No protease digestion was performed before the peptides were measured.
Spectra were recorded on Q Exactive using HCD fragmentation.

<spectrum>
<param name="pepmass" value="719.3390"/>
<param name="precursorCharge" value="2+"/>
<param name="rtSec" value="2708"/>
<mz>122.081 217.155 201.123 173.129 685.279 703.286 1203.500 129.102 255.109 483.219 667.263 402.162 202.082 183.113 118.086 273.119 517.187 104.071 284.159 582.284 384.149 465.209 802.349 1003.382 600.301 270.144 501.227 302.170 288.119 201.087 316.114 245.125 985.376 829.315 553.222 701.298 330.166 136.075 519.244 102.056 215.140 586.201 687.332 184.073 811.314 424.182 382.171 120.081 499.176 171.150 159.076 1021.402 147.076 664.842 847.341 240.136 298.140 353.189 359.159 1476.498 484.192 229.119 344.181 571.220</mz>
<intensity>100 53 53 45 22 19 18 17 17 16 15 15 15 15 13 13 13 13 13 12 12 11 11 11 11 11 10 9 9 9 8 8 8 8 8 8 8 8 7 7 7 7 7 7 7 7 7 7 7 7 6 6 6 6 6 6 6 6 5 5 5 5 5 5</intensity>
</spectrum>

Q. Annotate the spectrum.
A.
* 102.056 = imm(E)
* 118.086 = y1
* 184.073 = b3-H2O
* 202.082 = b3
* 217.155 = y2
* 245.125 = a4
* 255.109 = b4-H2O
* 273.119 = b4
* 288.119 = int(SAE)
* 316.114 = int(AED)
* 384.149 = b5-H2O
* 402.162 = b5
* 499.176 = b6-H2O
* 517.187 = b6
* 586.201 = b7-H2O
* 685.279 = b8-H2O
* 703.286 = b8
* 847.341 = b10
* 1003.382 = b12-H2O
* 1021.402 = b12
* 1203.500 = b14-H2O

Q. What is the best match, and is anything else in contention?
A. GGSAEDSVGSSSVTVV, firm

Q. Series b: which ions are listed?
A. b3, b4, b5, b6, b8, b10 and b12.

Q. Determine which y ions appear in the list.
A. y1 and y2.

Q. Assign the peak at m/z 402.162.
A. At m/z 402.162: b5, corresponding to the first 5 residues (GGSAE), charge 1+.

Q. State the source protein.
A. Protein tyrosine phosphatase receptor type C-associated protein (PTPRCAP, Q14761), residues 22 to 37.